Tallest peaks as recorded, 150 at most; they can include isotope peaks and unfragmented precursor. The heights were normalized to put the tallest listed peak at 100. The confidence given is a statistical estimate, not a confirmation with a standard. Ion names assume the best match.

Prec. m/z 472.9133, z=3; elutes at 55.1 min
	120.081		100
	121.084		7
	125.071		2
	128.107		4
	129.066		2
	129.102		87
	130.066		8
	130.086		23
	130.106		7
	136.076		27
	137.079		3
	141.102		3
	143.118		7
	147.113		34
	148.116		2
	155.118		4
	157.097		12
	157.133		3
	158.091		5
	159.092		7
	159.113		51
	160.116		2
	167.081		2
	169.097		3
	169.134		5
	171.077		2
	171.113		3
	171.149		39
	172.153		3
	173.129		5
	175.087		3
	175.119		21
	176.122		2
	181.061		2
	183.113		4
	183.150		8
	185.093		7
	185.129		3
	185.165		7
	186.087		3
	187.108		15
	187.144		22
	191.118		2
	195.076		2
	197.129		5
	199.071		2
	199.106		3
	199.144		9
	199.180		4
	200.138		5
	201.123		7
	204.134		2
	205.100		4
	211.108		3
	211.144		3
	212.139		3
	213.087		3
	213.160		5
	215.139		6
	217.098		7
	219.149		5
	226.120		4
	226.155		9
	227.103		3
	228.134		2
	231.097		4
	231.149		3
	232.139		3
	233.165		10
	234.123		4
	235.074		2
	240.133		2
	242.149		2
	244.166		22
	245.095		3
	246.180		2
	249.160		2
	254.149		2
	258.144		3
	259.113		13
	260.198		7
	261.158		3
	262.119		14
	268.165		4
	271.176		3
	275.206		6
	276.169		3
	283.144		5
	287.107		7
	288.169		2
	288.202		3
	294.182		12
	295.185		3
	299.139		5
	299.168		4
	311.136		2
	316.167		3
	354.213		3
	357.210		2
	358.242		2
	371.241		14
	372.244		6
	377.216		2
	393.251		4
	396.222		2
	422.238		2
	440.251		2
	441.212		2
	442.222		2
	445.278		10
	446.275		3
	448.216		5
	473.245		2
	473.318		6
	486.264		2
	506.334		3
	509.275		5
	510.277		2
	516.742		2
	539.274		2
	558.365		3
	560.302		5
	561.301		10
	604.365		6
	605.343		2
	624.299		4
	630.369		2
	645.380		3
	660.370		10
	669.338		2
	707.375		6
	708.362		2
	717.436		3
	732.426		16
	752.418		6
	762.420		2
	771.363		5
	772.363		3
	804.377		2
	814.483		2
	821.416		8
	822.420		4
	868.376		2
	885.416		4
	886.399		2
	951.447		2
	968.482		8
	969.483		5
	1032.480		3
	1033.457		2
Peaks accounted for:
120.081 → immonium F
121.084 → immonium F isotope
129.102 → y1-H2O
130.086 → y1-NH3
130.106 → y1-H2O isotope
147.113 → y1
148.116 → y1 isotope
171.149 → a2
172.153 → a2 isotope
199.144 → b2
268.165 → b3-H2O
275.206 → y2
358.242 → y3-CH4SO
422.238 → y3
445.278 → y4-CH4SO
448.216 → int. SVFN
509.275 → y4
510.277 → y4 isotope
516.742 → y8++
560.302 → y5-CH4SO
624.299 → y5
707.375 → y6-CH4SO
771.363 → y6
772.363 → y6 isotope
821.416 → y7-CH4SO
822.420 → y7-CH4SO isotope
868.376 → y7-NH3
885.416 → y7
968.482 → y8-CH4SO
969.483 → y8-CH4SO isotope
1032.480 → y8
Assignment: VVSVFNFDSM[+15.9949]KK
Chance of being right: 0.99
Monoisotopic mass: 1415.7119 Da | Mass error: +4.4 ppm | Species: Treponema denticola | Precursor neutral mass: 1415.718 Da

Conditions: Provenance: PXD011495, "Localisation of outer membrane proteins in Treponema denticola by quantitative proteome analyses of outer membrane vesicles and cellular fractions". The sample material stems from Treponema denticola ATCC 35405. Experimental condition: strain: ATCC 35405. Proteolytic enzyme: trypsin. Fragmentation: HCD; instrument: Q Exactive.